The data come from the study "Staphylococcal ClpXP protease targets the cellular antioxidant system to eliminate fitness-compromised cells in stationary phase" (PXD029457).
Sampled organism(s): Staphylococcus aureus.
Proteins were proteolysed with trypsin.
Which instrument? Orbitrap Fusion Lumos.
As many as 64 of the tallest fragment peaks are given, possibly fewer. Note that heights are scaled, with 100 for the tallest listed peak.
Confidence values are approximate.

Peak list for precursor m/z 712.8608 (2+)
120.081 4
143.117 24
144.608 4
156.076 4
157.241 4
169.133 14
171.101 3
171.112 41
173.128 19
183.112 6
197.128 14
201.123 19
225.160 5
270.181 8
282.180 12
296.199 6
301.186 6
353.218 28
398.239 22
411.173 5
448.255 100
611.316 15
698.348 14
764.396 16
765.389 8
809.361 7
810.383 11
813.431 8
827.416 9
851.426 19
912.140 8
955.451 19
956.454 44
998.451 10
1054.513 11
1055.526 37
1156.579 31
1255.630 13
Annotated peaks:
156.076  y1
611.316  y5
698.348  y6
1156.579  b11
Likeliest peptide: ENGEIAISGRELH
Confidence: fairly high
Modified residues: none | Formula: C59H97N19O22 | Calculated monoisotopic mass: 1423.7056 Da | Matched intensity: 10% | Backbone bonds with an ion: 4 of 12 | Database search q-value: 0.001 | Neutral mass: 1423.707 Da | Order taken from the database: E1-I7, G9-E11